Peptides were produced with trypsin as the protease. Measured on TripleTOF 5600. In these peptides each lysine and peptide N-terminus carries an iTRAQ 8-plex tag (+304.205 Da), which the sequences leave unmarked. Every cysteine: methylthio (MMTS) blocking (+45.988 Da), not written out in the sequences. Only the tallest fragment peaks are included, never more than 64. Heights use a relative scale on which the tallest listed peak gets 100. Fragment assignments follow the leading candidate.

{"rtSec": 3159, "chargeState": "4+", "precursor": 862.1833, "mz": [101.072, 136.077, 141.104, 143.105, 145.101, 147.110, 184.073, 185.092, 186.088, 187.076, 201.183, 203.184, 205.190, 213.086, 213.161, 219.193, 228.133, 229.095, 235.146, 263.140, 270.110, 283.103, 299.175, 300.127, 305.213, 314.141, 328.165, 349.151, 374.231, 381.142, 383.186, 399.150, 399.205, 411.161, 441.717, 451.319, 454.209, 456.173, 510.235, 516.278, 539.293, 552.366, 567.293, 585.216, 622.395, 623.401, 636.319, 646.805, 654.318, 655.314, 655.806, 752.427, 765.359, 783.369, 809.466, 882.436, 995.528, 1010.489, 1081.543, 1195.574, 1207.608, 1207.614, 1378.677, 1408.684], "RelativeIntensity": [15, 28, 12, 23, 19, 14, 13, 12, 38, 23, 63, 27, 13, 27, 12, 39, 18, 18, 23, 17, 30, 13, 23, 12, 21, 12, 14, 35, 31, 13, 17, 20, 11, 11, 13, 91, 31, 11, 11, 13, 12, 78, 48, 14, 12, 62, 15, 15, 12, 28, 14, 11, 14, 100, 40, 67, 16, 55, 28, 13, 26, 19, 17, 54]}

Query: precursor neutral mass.
The expression (m/z − 1.00728) × 4 evaluates to 3444.704 Da.

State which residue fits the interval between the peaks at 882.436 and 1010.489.
A gap of 128.053 fits glutamine (Q), residue mass 128.059.

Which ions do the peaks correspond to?
451.32 -> y1 +K, 552.37 -> y2 +T, 623.40 -> y3 +A, 809.47 -> y5 +GE, 995.53 -> y7 +GE, 1207.61 -> y9 +PD, 1378.68 -> y11 +GN, 454.21 -> b1 +C, 567.29 -> b2 +I, 654.32 -> b3 +S, 783.37 -> b4 +E, 882.44 -> b5 +V, 1010.49 -> b6 +Q, 1195.57 -> b8 +AN, 1408.68 -> b10 +NV, 636.32 -> b3-H2O, 765.36 -> b4-H2O, 539.29 -> a2, 185.09 -> int. PD-CO, 186.09 -> int. AN, 213.09 -> int. PD, 213.16 -> int. VL, 228.13 -> int. VQ, 263.14 -> int. YV, 270.11 -> int. PDG, 349.15 -> int. GQY, 399.15 -> int. PDGE, 456.17 -> int. PDGEG, 585.22 -> int. PDGEGE, 101.07 -> imm Q, 136.08 -> imm Y, 305.21 -> intact tag

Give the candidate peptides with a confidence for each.
CISEVQANNVVLGQYVGNPDGEGEATK
Certainty: 99%
Other contenders: n/a

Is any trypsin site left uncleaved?
No missed cleavages.

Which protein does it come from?
Glucose-6-phosphate 1-dehydrogenase (G6PD, P11413), residues 294 to 320.

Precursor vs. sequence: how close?
The calculated value is m/z 862.1851, and the resulting error is -2.1 ppm.

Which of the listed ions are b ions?
b1, b2, b3, b4, b5, b6, b8 and b10.